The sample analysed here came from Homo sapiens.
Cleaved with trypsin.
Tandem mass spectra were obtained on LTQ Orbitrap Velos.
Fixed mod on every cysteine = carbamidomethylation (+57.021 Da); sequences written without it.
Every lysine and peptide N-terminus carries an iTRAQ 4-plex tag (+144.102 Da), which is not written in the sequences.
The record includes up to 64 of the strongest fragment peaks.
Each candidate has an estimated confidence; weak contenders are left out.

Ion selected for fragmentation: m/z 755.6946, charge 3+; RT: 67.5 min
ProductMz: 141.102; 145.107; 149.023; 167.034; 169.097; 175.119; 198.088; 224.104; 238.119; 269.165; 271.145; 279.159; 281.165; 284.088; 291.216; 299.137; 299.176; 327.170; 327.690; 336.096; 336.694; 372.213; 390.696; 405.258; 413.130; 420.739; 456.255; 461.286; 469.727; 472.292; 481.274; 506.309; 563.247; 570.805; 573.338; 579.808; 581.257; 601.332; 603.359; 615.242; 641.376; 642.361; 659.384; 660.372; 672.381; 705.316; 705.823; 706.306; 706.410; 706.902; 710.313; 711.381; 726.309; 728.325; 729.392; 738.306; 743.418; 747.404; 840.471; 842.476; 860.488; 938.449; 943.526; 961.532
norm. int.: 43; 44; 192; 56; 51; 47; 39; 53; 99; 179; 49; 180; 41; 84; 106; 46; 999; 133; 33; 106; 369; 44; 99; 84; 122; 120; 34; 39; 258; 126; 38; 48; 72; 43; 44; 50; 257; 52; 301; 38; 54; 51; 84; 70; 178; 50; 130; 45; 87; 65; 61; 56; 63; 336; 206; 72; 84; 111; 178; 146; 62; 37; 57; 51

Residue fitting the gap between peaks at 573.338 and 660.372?
Taking the difference yields 87.034, in agreement with serine (S), residue mass 87.032.

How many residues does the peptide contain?
18 residues.

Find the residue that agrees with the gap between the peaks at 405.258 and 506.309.
The spacing comes out at 101.051. That corresponds to threonine (T), residue mass 101.048.

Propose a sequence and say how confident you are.
1. VLDTSSLTQS(+79.97)APAS(+79.97)PTNK: 95%

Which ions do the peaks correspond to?
- tag ion, 145.107
- y1, 291.216
- S(+79.97)AP internal, 336.096
- y5-H3PO4^2, 336.694
- y6-H3PO4^2, 372.213
- y2, 405.258
- y7-H3PO4^2, 420.739
- y8-H3PO4^2, 456.255
- y7^2, 469.727
- b3, 472.292
- y3, 506.309
- b4, 573.338
- y4, 603.359
- b5-H2O, 642.361
- b5, 660.372
- y5-H3PO4, 672.381
- b6-H2O, 729.392
- y6-H3PO4, 743.418
- b6, 747.404
- y7-H3PO4, 840.471
- b7-H2O, 842.476
- b7, 860.488
- y7, 938.449
- b8-H2O, 943.526
- b8, 961.532